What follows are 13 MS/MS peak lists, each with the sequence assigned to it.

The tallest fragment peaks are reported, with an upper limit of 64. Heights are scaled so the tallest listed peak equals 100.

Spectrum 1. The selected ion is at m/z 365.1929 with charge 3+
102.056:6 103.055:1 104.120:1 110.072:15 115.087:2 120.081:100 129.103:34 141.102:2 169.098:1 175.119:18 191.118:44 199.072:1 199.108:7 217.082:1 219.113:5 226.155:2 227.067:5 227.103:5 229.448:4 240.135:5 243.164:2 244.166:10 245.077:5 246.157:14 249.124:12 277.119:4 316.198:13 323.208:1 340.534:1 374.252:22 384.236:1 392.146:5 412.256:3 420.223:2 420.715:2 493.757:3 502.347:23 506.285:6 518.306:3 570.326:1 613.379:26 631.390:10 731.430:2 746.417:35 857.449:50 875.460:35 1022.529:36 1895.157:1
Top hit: AFEDEKKAR
ID confidence: firm, 99%
Competing matches: none found
Elemental formula: C47H76N14O16
Theoretical neutral mass: 1092.5564 Da
Precursor error: +0.5 ppm
Protein match: Proliferation-associated protein 2G4 (Pa2g4, P50580)
Protein positions: 282-290
Residues whose order the peaks leave open: none
Assigned peaks:
102.056 6 imm(E)
103.055 1 none
104.120 1 none
110.072 15 none
115.087 2 none
120.081 100 imm(F)
129.103 34 none
141.102 2 none
169.098 1 none
175.119 18 y1
191.118 44 a2
199.072 1 none
199.108 7 none
217.082 1 internal ED-CO
219.113 5 b2
226.155 2 none
227.067 5 internal ED-H2O
227.103 5 none
229.448 4 none
240.135 5 none
243.164 2 y4-NH3^2
244.166 10 none
245.077 5 internal ED
246.157 14 y2
249.124 12 internal FE-CO
277.119 4 internal FE
316.198 13 y5^2
323.208 1 none
340.534 1 none
374.252 22 y3
384.236 1 none
392.146 5 internal FED
412.256 3 none
420.223 2 none
420.715 2 none
493.757 3 none
502.347 23 y4
506.285 6 none
518.306 3 none
570.326 1 none
613.379 26 y5-H2O
631.390 10 y5
731.430 2 none
746.417 35 y6
857.449 50 y7-H2O
875.460 35 y7
1022.529 36 y8
1895.157 1 none

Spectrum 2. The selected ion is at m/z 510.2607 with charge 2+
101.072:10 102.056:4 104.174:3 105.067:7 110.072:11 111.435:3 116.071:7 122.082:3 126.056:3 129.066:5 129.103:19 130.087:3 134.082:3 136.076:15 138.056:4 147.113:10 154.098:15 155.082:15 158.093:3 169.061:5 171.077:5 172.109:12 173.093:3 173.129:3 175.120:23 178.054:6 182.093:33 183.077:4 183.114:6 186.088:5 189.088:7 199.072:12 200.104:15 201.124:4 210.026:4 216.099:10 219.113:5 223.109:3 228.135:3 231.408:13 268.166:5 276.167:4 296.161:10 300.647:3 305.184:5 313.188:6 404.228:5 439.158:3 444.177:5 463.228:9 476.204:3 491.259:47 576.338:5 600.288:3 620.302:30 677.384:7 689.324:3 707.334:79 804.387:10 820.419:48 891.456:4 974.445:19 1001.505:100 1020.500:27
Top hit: QALSESQTR
ID confidence: firm, 99%
Competing matches: none found
Elemental formula: C40H70N14O17
Theoretical neutral mass: 1018.5043 Da
Precursor error: +2.5 ppm
Protein match: Kinesin-like protein KIFC3 (Kifc3, O35231)
Protein positions: 268-276
Residues whose order the peaks leave open: none
Assigned peaks:
101.072 10 a1
102.056 4 imm(E)
104.174 3 none
105.067 7 none
110.072 11 none
111.435 3 none
116.071 7 none
122.082 3 none
126.056 3 none
129.066 5 none
129.103 19 none
130.087 3 none
134.082 3 none
136.076 15 none
138.056 4 none
147.113 10 none
154.098 15 none
155.082 15 none
158.093 3 y1-NH3
169.061 5 none
171.077 5 none
172.109 12 a2
173.093 3 none
173.129 3 internal LS-CO
175.120 23 y1
178.054 6 none
182.093 33 b2-H2O
183.077 4 b2-NH3
183.114 6 internal LS-H2O
186.088 5 none
189.088 7 none
199.072 12 none
200.104 15 b2
201.124 4 internal LS
210.026 4 none
216.099 10 internal SQ
219.113 5 none
223.109 3 none
228.135 3 none
231.408 13 none
268.166 5 none
276.167 4 y2
296.161 10 b3-NH3
300.647 3 none
305.184 5 none
313.188 6 b3
404.228 5 y3
439.158 3 none
444.177 5 none
463.228 9 none
476.204 3 none
491.259 47 y4
576.338 5 none
600.288 3 none
620.302 30 y5
677.384 7 none
689.324 3 y6-H2O
707.334 79 y6
804.387 10 none
820.419 48 y7
891.456 4 y8
974.445 19 none
1001.505 100 none
1020.500 27 none

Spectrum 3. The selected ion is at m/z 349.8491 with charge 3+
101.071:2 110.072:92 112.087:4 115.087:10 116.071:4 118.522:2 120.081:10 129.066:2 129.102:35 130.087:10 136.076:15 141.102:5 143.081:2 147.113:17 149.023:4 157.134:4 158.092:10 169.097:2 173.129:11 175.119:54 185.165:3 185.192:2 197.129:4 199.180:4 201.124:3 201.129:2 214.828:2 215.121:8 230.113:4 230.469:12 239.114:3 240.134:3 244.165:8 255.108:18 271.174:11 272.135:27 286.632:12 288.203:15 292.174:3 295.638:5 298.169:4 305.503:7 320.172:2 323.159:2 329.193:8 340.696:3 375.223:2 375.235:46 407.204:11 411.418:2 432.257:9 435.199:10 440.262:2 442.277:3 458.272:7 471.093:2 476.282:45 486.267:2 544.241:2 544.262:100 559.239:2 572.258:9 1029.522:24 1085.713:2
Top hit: DRYHTSLR
ID confidence: firm, 99%
Competing matches: none found
Elemental formula: C44H70N16O14
Theoretical neutral mass: 1046.5257 Da
Precursor error: -0.3 ppm
Residues whose order the peaks leave open: D1-R2
Assigned peaks:
101.071 2 none
110.072 92 imm(H)
112.087 4 imm(R-NH3)
115.087 10 none
116.071 4 none
118.522 2 none
120.081 10 none
129.066 2 none
129.102 35 none
130.087 10 none
136.076 15 imm(Y)
141.102 5 none
143.081 2 none
147.113 17 none
149.023 4 none
157.134 4 none
158.092 10 y1-NH3
169.097 2 none
173.129 11 internal SL-CO
175.119 54 y1
185.165 3 none
185.192 2 none
197.129 4 none
199.180 4 none
201.124 3 internal SL
201.129 2 none
214.828 2 none
215.121 8 none
230.113 4 none
230.469 12 none
239.114 3 internal HT
240.134 3 none
244.165 8 none
255.108 18 b2-NH3
271.174 11 y2-NH3
272.135 27 b2
286.632 12 b4^2
288.203 15 y2
292.174 3 none
295.638 5 none
298.169 4 y5-H2O^2
305.503 7 none
320.172 2 internal RY
323.159 2 none
329.193 8 none
340.696 3 none
375.223 2 none
375.235 46 y3
407.204 11 a3
411.418 2 none
432.257 9 none
435.199 10 b3
440.262 2 none
442.277 3 none
458.272 7 y4-H2O
471.093 2 none
476.282 45 y4
486.267 2 none
544.241 2 none
544.262 100 a4
559.239 2 none
572.258 9 b4
1029.522 24 none
1085.713 2 none

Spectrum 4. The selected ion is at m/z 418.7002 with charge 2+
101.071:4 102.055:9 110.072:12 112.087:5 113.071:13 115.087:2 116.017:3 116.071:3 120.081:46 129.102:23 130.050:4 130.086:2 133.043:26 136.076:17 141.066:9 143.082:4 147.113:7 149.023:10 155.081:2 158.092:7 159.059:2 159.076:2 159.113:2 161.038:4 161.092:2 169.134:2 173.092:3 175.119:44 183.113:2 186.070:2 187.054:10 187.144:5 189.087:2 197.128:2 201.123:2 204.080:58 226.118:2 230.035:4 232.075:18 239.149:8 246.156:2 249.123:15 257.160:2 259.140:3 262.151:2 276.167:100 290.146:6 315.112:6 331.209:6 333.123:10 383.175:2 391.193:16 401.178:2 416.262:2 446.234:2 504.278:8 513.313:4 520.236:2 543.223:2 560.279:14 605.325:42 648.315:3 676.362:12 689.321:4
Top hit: C[Carbamidomethyl]ATLDTR
ID confidence: firm, 99%
Competing matches: none found
Elemental formula: C32H57N11O13S
Theoretical neutral mass: 835.3858 Da
Precursor error: +0.1 ppm
Protein match: Bone morphogenetic protein receptor type-1A (Bmpr1a, P36895)
Protein positions: 323-329
Residues whose order the peaks leave open: none
Assigned peaks:
101.071 4 none
102.055 9 none
110.072 12 none
112.087 5 imm(R-NH3)
113.071 13 none
115.087 2 none
116.017 3 none
116.071 3 none
120.081 46 none
129.102 23 none
130.050 4 none
130.086 2 none
133.043 26 a1
136.076 17 none
141.066 9 none
143.082 4 none
147.113 7 none
149.023 10 none
155.081 2 internal AT-H2O
158.092 7 y1-NH3
159.059 2 none
159.076 2 none
159.113 2 none
161.038 4 none
161.092 2 none
169.134 2 none
173.092 3 internal AT
175.119 44 y1
183.113 2 none
186.070 2 none
187.054 10 none
187.144 5 none
189.087 2 none
197.128 2 none
201.123 2 none
204.080 58 a2
226.118 2 none
230.035 4 none
232.075 18 b2
239.149 8 none
246.156 2 none
249.123 15 none
257.160 2 none
259.140 3 y2-NH3
262.151 2 none
276.167 100 y2
290.146 6 none
315.112 6 b3-H2O
331.209 6 none
333.123 10 b3
383.175 2 none
391.193 16 y3
401.178 2 none
416.262 2 none
446.234 2 none
504.278 8 y4
513.313 4 none
520.236 2 none
543.223 2 b5-H2O
560.279 14 none
605.325 42 y5
648.315 3 none
676.362 12 y6
689.321 4 none

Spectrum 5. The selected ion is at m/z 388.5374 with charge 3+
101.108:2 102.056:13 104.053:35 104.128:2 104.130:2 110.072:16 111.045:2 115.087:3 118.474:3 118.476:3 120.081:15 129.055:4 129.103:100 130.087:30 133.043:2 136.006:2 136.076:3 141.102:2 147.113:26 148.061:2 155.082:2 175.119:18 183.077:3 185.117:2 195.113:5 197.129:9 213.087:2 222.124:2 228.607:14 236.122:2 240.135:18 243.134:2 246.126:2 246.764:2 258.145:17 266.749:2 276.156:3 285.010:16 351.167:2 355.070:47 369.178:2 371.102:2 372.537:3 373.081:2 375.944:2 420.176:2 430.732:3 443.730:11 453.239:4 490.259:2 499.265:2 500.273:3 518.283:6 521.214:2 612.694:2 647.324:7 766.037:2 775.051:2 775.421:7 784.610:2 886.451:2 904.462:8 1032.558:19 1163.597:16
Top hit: MKEKEELEK
ID confidence: firm, 99%
Competing matches: none found
Elemental formula: C49H86N12O18S
Theoretical neutral mass: 1162.5904 Da
Precursor error: -0.0 ppm
Protein match: Eukaryotic translation initiation factor 5B (Eif5b, Q05D44)
Protein positions: 254-262
Residues whose order the peaks leave open: E6-L7
Assigned peaks:
101.108 2 imm(K)
102.056 13 imm(E)
104.053 35 imm(M)
104.128 2 none
104.130 2 none
110.072 16 none
111.045 2 none
115.087 3 none
118.474 3 none
118.476 3 none
120.081 15 none
129.055 4 none
129.103 100 y1-H2O
130.087 30 y1-NH3
133.043 2 none
136.006 2 none
136.076 3 none
141.102 2 none
147.113 26 y1
148.061 2 none
155.082 2 none
175.119 18 none
183.077 3 none
185.117 2 none
195.113 5 none
197.129 9 none
213.087 2 none
222.124 2 none
228.607 14 none
236.122 2 none
240.135 18 none
243.134 2 none
246.126 2 none
246.764 2 none
258.145 17 y2-H2O
266.749 2 none
276.156 3 y2
285.010 16 none
351.167 2 none
355.070 47 none
369.178 2 none
371.102 2 none
372.537 3 none
373.081 2 none
375.944 2 none
420.176 2 none
430.732 3 none
443.730 11 y7-H2O^2
453.239 4 none
490.259 2 none
499.265 2 b4-H2O
500.273 3 y4-H2O
518.283 6 y4
521.214 2 none
612.694 2 none
647.324 7 y5
766.037 2 none
775.051 2 none
775.421 7 y6
784.610 2 none
886.451 2 y7-H2O
904.462 8 y7
1032.558 19 y8
1163.597 16 precursor

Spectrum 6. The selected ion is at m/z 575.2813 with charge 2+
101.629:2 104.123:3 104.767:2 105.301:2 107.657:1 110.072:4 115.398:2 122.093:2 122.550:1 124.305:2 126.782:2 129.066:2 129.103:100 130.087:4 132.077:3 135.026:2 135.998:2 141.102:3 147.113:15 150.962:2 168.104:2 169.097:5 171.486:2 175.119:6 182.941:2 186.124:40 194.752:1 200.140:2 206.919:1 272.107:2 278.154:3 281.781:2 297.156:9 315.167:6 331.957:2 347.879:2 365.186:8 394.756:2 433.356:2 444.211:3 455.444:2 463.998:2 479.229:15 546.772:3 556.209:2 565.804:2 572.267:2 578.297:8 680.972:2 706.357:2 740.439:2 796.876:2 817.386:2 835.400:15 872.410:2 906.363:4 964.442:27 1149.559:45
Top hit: GKEEQVNSMK
ID confidence: firm, 99%
Competing matches: none found
Elemental formula: C46H80N14O18S
Theoretical neutral mass: 1148.5496 Da
Precursor error: -1.3 ppm
Residues whose order the peaks leave open: none
Assigned peaks:
101.629 2 none
104.123 3 none
104.767 2 none
105.301 2 none
107.657 1 none
110.072 4 none
115.398 2 none
122.093 2 none
122.550 1 none
124.305 2 none
126.782 2 none
129.066 2 none
129.103 100 y1-H2O
130.087 4 y1-NH3
132.077 3 none
135.026 2 none
135.998 2 none
141.102 3 none
147.113 15 y1
150.962 2 none
168.104 2 none
169.097 5 b2-NH3
171.486 2 none
175.119 6 none
182.941 2 none
186.124 40 b2
194.752 1 none
200.140 2 none
206.919 1 none
272.107 2 none
278.154 3 y2
281.781 2 none
297.156 9 b3-H2O
315.167 6 b3
331.957 2 none
347.879 2 none
365.186 8 y3
394.756 2 none
433.356 2 none
444.211 3 b4
455.444 2 none
463.998 2 none
479.229 15 y4
546.772 3 y9^2
556.209 2 none
565.804 2 none
572.267 2 b5
578.297 8 y5
680.972 2 none
706.357 2 y6
740.439 2 none
796.876 2 none
817.386 2 y7-H2O
835.400 15 y7
872.410 2 b8
906.363 4 none
964.442 27 y8
1149.559 45 precursor

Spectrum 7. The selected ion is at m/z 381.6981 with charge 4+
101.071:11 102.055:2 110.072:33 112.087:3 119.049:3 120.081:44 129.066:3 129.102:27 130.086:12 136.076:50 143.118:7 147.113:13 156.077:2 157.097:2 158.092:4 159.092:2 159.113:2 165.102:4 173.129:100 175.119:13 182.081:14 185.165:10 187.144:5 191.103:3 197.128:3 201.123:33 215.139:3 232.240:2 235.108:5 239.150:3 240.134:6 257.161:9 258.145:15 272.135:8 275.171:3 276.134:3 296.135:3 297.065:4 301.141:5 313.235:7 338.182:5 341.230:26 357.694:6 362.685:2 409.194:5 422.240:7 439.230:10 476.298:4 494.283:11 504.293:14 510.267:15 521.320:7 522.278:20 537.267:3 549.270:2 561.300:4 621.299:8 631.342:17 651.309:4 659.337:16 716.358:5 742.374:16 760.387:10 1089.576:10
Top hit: RDHLHTLNDFQK
ID confidence: firm, 99%
Competing matches: none found
Elemental formula: C66H102N22O20
Theoretical neutral mass: 1522.7641 Da
Precursor error: -0.5 ppm
Residues whose order the peaks leave open: R1-D2
Assigned peaks:
101.071 11 imm(Q)
102.055 2 none
110.072 33 imm(H)
112.087 3 imm(R-NH3)
119.049 3 none
120.081 44 imm(F)
129.066 3 none
129.102 27 y1-H2O
130.086 12 y1-NH3
136.076 50 none
143.118 7 none
147.113 13 y1
156.077 2 none
157.097 2 none
158.092 4 none
159.092 2 none
159.113 2 none
165.102 4 none
173.129 100 none
175.119 13 none
182.081 14 none
185.165 10 none
187.144 5 none
191.103 3 none
197.128 3 none
201.123 33 none
215.139 3 none
232.240 2 none
235.108 5 none
239.150 3 none
240.134 6 none
257.161 9 y2-H2O
258.145 15 y2-NH3
272.135 8 b2
275.171 3 y2
276.134 3 none
296.135 3 none
297.065 4 none
301.141 5 none
313.235 7 none
338.182 5 none
341.230 26 none
357.694 6 none
362.685 2 none
409.194 5 b3
422.240 7 y3
439.230 10 none
476.298 4 none
494.283 11 a4
504.293 14 none
510.267 15 none
521.320 7 none
522.278 20 b4
537.267 3 y4
549.270 2 none
561.300 4 none
621.299 8 none
631.342 17 a5
651.309 4 y5
659.337 16 b5
716.358 5 none
742.374 16 b6-H2O
760.387 10 b6
1089.576 10 none

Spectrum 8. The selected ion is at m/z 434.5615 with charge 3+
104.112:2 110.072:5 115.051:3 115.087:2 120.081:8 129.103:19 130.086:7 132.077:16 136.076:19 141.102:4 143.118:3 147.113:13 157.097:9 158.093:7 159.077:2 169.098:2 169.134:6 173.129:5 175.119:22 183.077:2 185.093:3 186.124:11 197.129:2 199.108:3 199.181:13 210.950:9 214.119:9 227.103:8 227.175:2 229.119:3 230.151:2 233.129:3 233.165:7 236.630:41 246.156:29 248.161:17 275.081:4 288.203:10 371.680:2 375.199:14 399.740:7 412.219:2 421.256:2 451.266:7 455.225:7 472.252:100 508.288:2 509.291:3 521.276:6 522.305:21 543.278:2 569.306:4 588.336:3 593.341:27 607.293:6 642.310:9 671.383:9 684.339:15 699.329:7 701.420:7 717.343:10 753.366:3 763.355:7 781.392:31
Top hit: DKVEASSLPEAR
ID confidence: firm, 99%
Competing matches: none found
Elemental formula: C54H92N16O21
Theoretical neutral mass: 1300.6623 Da
Precursor error: +0.3 ppm
Residues whose order the peaks leave open: D1-A5
Assigned peaks:
104.112 2 none
110.072 5 none
115.051 3 none
115.087 2 none
120.081 8 none
129.103 19 none
130.086 7 none
132.077 16 none
136.076 19 none
141.102 4 none
143.118 3 none
147.113 13 none
157.097 9 none
158.093 7 y1-NH3
159.077 2 none
169.098 2 none
169.134 6 none
173.129 5 none
175.119 22 y1
183.077 2 none
185.093 3 none
186.124 11 none
197.129 2 none
199.108 3 none
199.181 13 none
210.950 9 none
214.119 9 none
227.103 8 b2-NH3
227.175 2 none
229.119 3 none
230.151 2 none
233.129 3 none
233.165 7 none
236.630 41 y4^2
246.156 29 y2
248.161 17 none
275.081 4 none
288.203 10 none
371.680 2 none
375.199 14 y3
399.740 7 none
412.219 2 none
421.256 2 none
451.266 7 none
455.225 7 y4-NH3
472.252 100 y4
508.288 2 none
509.291 3 none
521.276 6 none
522.305 21 none
543.278 2 b5
569.306 4 none
588.336 3 none
593.341 27 none
607.293 6 none
642.310 9 none
671.383 9 none
684.339 15 none
699.329 7 b7-H2O
701.420 7 none
717.343 10 b7
753.366 3 none
763.355 7 none
781.392 31 none

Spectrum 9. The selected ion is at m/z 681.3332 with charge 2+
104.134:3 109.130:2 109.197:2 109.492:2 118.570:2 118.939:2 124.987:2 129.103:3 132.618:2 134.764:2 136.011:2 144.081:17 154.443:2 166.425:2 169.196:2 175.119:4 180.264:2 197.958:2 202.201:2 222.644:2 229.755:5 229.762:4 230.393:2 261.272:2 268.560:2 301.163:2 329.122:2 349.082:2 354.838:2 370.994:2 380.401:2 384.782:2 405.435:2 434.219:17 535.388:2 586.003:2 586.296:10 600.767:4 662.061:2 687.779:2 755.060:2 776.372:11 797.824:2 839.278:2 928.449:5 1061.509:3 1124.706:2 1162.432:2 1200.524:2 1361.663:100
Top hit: SGRGLDGAVDMGAR
ID confidence: good, 90%
Competing matches: none found
Elemental formula: C53H92N20O20S
Theoretical neutral mass: 1360.6517 Da
Precursor error: +0.1 ppm
Protein match: Aldehyde dehydrogenase family 16 member A1 (Aldh16a1, Q571I9)
Protein positions: 332-345
Residues whose order the peaks leave open: S1-R3, G4-D6, G7-D10, M11-A13
Assigned peaks:
104.134 3 none
109.130 2 none
109.197 2 none
109.492 2 none
118.570 2 none
118.939 2 none
124.987 2 none
129.103 3 none
132.618 2 none
134.764 2 none
136.011 2 none
144.081 17 none
154.443 2 none
166.425 2 none
169.196 2 none
175.119 4 y1
180.264 2 none
197.958 2 none
202.201 2 none
222.644 2 none
229.755 5 none
229.762 4 none
230.393 2 none
261.272 2 none
268.560 2 none
301.163 2 b3
329.122 2 none
349.082 2 none
354.838 2 none
370.994 2 none
380.401 2 none
384.782 2 none
405.435 2 none
434.219 17 y4
535.388 2 none
586.003 2 none
586.296 10 b6
600.767 4 none
662.061 2 none
687.779 2 none
755.060 2 none
776.372 11 y8
797.824 2 none
839.278 2 none
928.449 5 b10
1061.509 3 y11
1124.706 2 none
1162.432 2 none
1200.524 2 none
1361.663 100 precursor

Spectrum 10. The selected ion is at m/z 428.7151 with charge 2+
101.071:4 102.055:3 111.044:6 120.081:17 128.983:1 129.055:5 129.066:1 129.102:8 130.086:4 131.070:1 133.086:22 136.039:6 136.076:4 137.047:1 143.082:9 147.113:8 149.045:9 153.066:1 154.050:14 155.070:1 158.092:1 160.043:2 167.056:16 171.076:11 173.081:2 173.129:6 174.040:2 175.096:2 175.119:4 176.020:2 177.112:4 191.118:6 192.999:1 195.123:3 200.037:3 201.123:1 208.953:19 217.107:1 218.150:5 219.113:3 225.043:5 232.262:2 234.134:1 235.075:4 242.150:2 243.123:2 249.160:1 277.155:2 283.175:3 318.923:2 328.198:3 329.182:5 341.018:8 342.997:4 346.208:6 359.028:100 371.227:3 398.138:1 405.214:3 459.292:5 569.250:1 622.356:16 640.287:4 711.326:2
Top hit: SM[Oxidation]YIQAK
ID confidence: good, 90%
Competing matches: none found
Elemental formula: C37H61N9O12S
Theoretical neutral mass: 855.4160 Da
Precursor error: -0.5 ppm
Protein match: BCLAF1 and THRAP3 family member 3 (Bclaf3, A2AG58)
Protein positions: 685-691
Residues whose order the peaks leave open: S1-M2
Assigned peaks:
101.071 4 imm(Q)
102.055 3 none
111.044 6 none
120.081 17 none
128.983 1 none
129.055 5 none
129.066 1 none
129.102 8 y1-H2O
130.086 4 y1-NH3
131.070 1 none
133.086 22 none
136.039 6 none
136.076 4 imm(Y)
137.047 1 none
143.082 9 none
147.113 8 y1
149.045 9 none
153.066 1 none
154.050 14 none
155.070 1 none
158.092 1 none
160.043 2 none
167.056 16 none
171.076 11 b2-CH4SO
173.081 2 none
173.129 6 none
174.040 2 none
175.096 2 none
175.119 4 none
176.020 2 none
177.112 4 none
191.118 6 none
192.999 1 none
195.123 3 none
200.037 3 none
201.123 1 y2-NH3
208.953 19 none
217.107 1 none
218.150 5 y2
219.113 3 none
225.043 5 none
232.262 2 none
234.134 1 none
235.075 4 b2
242.150 2 none
243.123 2 none
249.160 1 none
277.155 2 none
283.175 3 none
318.923 2 none
328.198 3 y3-H2O
329.182 5 y3-NH3
341.018 8 none
342.997 4 none
346.208 6 y3
359.028 100 none
371.227 3 none
398.138 1 b3
405.214 3 none
459.292 5 y4
569.250 1 none
622.356 16 y5
640.287 4 none
711.326 2 none

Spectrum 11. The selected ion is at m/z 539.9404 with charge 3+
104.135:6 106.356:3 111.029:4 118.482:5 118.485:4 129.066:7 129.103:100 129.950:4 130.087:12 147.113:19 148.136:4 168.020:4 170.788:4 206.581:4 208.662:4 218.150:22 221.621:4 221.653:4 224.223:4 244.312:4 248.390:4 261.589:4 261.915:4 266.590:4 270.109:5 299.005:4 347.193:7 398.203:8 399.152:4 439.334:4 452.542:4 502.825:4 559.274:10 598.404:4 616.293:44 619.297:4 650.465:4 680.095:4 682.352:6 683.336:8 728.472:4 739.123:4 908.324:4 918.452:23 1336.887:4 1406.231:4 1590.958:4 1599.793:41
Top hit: QGTKVADSSKGPDEAK
ID confidence: good, 90%
Competing matches: none found
Elemental formula: C66H112N20O27
Theoretical neutral mass: 1616.8006 Da
Precursor error: -0.7 ppm
Protein match: Heterogeneous nuclear ribonucleoprotein Q (Syncrip, Q7TMK9)
Protein positions: 108-123
Residues whose order the peaks leave open: Q1-D7, S8-K10, P12-D13
Assigned peaks:
104.135 6 none
106.356 3 none
111.029 4 none
118.482 5 none
118.485 4 none
129.066 7 none
129.103 100 y1-H2O
129.950 4 none
130.087 12 y1-NH3
147.113 19 y1
148.136 4 none
168.020 4 none
170.788 4 none
206.581 4 none
208.662 4 none
218.150 22 y2
221.621 4 none
221.653 4 none
224.223 4 none
244.312 4 none
248.390 4 none
261.589 4 none
261.915 4 none
266.590 4 none
270.109 5 b3-NH3
299.005 4 none
347.193 7 y3
398.203 8 b4-NH3
399.152 4 internal GPDE
439.334 4 none
452.542 4 none
502.825 4 none
559.274 10 y5
598.404 4 none
616.293 44 y6
619.297 4 none
650.465 4 none
680.095 4 none
682.352 6 b7-H2O
683.336 8 b7-NH3
728.472 4 none
739.123 4 none
908.324 4 none
918.452 23 y9
1336.887 4 none
1406.231 4 none
1590.958 4 none
1599.793 41 none

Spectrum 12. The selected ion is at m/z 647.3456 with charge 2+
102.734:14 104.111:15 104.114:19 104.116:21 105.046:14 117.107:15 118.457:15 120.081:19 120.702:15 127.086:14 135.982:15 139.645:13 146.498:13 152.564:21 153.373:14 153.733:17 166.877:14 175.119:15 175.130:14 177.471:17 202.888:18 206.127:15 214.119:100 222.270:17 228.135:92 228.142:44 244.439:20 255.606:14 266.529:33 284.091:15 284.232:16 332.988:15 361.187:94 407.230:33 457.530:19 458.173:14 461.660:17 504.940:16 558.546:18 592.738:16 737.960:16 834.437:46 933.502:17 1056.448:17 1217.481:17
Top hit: VNFVAGAVEPYK
ID confidence: good, 90%
Competing matches: none found
Elemental formula: C61H92N14O17
Theoretical neutral mass: 1292.6765 Da
Precursor error: +0.1 ppm
Protein match: V-type proton ATPase subunit a (Tcirg1, Q91W06)
Protein positions: 168-179
Residues whose order the peaks leave open: V1-N2, A5-E9, P10-K12
Assigned peaks:
102.734 14 none
104.111 15 none
104.114 19 none
104.116 21 none
105.046 14 none
117.107 15 none
118.457 15 none
120.081 19 imm(F)
120.702 15 none
127.086 14 none
135.982 15 none
139.645 13 none
146.498 13 none
152.564 21 none
153.373 14 none
153.733 17 none
166.877 14 none
175.119 15 none
175.130 14 none
177.471 17 none
202.888 18 none
206.127 15 none
214.119 100 b2
222.270 17 none
228.135 92 internal VAG
228.142 44 none
244.439 20 none
255.606 14 none
266.529 33 none
284.091 15 none
284.232 16 none
332.988 15 none
361.187 94 b3
407.230 33 y3
457.530 19 none
458.173 14 none
461.660 17 none
504.940 16 none
558.546 18 none
592.738 16 none
737.960 16 none
834.437 46 y8
933.502 17 y9
1056.448 17 none
1217.481 17 none

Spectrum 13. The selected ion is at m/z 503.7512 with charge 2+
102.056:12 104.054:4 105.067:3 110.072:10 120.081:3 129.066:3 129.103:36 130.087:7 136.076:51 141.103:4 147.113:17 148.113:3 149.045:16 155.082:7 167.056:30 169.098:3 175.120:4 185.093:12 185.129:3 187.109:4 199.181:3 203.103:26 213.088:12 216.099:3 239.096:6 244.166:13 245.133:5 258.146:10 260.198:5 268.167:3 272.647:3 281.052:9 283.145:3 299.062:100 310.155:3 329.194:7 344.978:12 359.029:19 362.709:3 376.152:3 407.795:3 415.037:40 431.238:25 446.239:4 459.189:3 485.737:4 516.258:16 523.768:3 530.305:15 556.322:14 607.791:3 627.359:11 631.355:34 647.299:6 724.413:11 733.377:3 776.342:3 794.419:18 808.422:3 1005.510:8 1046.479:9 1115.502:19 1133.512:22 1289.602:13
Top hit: DPYTVGQAR
ID confidence: firm, 99%
Competing matches: none found
Elemental formula: C43H67N13O15
Theoretical neutral mass: 1005.4880 Da
Precursor error: -0.1 ppm
Protein match: Peroxidasin homolog (Pxdn, Q3UQ28)
Protein positions: 663-671
Residues whose order the peaks leave open: G6-A8
Assigned peaks:
102.056 12 none
104.054 4 none
105.067 3 none
110.072 10 none
120.081 3 none
129.066 3 none
129.103 36 none
130.087 7 none
136.076 51 imm(Y)
141.103 4 none
147.113 17 none
148.113 3 none
149.045 16 none
155.082 7 none
167.056 30 none
169.098 3 none
175.120 4 y1
185.093 12 a2
185.129 3 none
187.109 4 none
199.181 3 none
203.103 26 none
213.088 12 b2
216.099 3 none
239.096 6 none
244.166 13 none
245.133 5 none
258.146 10 internal TVG
260.198 5 none
268.167 3 none
272.647 3 none
281.052 9 none
283.145 3 none
299.062 100 none
310.155 3 none
329.194 7 none
344.978 12 none
359.029 19 none
362.709 3 none
376.152 3 b3
407.795 3 none
415.037 40 none
431.238 25 y4
446.239 4 y8^2
459.189 3 b4-H2O
485.737 4 none
516.258 16 none
523.768 3 none
530.305 15 y5
556.322 14 none
607.791 3 none
627.359 11 none
631.355 34 y6
647.299 6 none
724.413 11 none
733.377 3 none
776.342 3 none
794.419 18 y7
808.422 3 none
1005.510 8 none
1046.479 9 none
1115.502 19 none
1133.512 22 none
1289.602 13 none

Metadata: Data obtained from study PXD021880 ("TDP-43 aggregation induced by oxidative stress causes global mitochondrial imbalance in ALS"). Material from Mus musculus was analysed. Proteins were cut into peptides with trypsin. The instrument in this experiment was Q Exactive HF. Where isotope peaks gave a fragment's charge, it was converted to its singly charged m/z.